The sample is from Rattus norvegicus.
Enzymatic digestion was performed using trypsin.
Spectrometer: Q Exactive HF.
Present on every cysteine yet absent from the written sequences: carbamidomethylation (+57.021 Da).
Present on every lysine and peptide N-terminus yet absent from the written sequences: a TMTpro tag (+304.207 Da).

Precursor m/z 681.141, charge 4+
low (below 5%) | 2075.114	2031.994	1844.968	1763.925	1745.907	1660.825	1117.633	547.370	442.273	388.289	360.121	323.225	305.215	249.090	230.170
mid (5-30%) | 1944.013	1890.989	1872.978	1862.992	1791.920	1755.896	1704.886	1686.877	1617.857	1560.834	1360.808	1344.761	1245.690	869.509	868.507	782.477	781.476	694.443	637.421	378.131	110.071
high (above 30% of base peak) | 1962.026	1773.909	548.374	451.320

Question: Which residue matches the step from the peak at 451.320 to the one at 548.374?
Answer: The gap is 97.054, which matches proline (P), residue mass 97.053.

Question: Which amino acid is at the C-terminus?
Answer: Residue: lysine (K).

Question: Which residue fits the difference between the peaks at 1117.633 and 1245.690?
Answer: Taking the difference yields 128.057, in agreement with glutamine (Q), residue mass 128.059.

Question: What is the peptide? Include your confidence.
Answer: LNTLAHYQVTDGSSVALVPK - confident

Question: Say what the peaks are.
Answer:
| m/z | ion |
|---|---|
| 110.071 | Imm-H |
| 305.215 | cleaved tag |
| 451.320 | y1 |
| 548.374 | y2 |
| 1117.633 | b7 |
| 1245.690 | b8 |
| 1344.761 | b9 |
| 1560.834 | b11 |
| 1617.857 | b12 |
| 1686.877 | b13-H2O |
| 1704.886 | b13 |
| 1763.925 | a14 |
| 1773.909 | b14-H2O |
| 1791.920 | b14 |
| 1862.992 | a15 |
| 1872.978 | b15-H2O |
| 1890.989 | b15 |
| 1944.013 | b16-H2O |
| 1962.026 | b16 |
| 2075.114 | b17 |